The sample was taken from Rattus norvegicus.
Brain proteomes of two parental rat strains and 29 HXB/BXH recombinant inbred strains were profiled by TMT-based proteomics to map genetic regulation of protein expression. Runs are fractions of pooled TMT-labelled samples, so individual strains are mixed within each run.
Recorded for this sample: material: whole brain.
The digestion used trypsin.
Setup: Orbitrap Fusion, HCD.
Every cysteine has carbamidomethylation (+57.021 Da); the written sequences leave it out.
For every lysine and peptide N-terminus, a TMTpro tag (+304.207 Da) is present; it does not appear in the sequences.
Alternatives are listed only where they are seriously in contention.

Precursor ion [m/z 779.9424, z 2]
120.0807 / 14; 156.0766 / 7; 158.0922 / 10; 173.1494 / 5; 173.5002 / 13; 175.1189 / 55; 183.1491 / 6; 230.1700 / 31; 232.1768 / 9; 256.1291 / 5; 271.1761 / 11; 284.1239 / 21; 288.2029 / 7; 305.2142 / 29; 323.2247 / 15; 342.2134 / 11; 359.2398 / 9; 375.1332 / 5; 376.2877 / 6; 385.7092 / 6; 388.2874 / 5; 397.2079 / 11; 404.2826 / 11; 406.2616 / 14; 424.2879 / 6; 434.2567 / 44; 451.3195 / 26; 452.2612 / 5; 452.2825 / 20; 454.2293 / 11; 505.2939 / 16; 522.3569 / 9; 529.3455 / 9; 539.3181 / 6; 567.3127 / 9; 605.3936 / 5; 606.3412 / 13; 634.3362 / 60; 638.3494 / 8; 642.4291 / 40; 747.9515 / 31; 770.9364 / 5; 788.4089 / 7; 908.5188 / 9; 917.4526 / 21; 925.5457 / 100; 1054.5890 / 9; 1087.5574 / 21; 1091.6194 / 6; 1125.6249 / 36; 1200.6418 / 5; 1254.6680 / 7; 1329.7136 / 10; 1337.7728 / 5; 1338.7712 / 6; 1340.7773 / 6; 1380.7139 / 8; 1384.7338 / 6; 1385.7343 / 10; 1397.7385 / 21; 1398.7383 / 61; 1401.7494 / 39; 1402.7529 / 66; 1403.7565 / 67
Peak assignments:
y1-NH3: 158.09
y1: 175.12
y2-NH3: 271.18
int(EPG): 284.12
y2: 288.20
tag ion: 305.21
y3-NH3: 342.21
y3: 359.24
int(PGEL): 397.21
a1: 406.26
b1: 434.26
int(PGELG): 454.23
b2: 505.29
y5: 529.35
int(PGELGI): 567.31
a3: 606.34
b3: 634.34
y6: 642.43
p-H2O^2+: 770.94
b5: 788.41
y9-NH3: 908.52
b6: 917.45
y9: 925.55
y10: 1054.59
b8: 1087.56
y11: 1125.62
b9: 1200.64
Match: EAEPGELGIALR
Match probability: 0.99
Modifications: only the fixed ones
Calculated monoisotopic mass: 1557.8687 Da
Intensity explained: 51%
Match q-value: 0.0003
Protein: Ephrin B3 (Efnb3, A0ABK0LLF6)
Location: 319-330
Organism: Rattus norvegicus
Residues whose order the peaks leave open: P4-G5